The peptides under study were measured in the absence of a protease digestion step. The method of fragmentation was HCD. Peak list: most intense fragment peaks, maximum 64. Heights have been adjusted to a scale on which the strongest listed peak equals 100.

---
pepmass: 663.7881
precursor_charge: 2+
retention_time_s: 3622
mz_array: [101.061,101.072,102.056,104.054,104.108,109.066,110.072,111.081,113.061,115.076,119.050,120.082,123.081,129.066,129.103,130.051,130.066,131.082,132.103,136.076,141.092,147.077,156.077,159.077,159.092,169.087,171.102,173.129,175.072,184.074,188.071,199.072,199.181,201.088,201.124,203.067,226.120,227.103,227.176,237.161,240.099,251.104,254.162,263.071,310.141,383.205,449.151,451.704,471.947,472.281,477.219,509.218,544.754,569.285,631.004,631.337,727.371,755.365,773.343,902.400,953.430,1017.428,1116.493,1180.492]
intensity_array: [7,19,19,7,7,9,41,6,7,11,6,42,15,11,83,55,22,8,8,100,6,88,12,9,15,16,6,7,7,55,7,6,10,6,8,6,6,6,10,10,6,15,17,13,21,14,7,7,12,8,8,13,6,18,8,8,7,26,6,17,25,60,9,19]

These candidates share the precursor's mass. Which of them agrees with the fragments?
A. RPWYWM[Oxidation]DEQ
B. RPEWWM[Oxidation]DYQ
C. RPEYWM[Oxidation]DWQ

B. Matching the b and y ions to the spectrum gives 3 for A, 11 for B and 4 for C.

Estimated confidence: almost certain
Assigned peaks: 101.072 = Q immonium; 102.056 = E immonium; 104.054 = M immonium; 129.066 = y1-18; 130.051 = y1-17; 136.076 = Y immonium; 147.077 = y1; 159.092 = W immonium; 227.103 = int PE; 254.162 = b2; 263.071 = int M[Oxidation]D; 310.141 = y2; 383.205 = b3; 449.151 = int WM[Oxidation]D; 451.704 = b6^2; 509.218 = b7^2; 569.285 = b4; 727.371 = a5; 755.365 = b5; 902.400 = b6; 953.430 = b7-64; 1017.428 = b7; 1116.493 = b8-64; 1180.492 = b8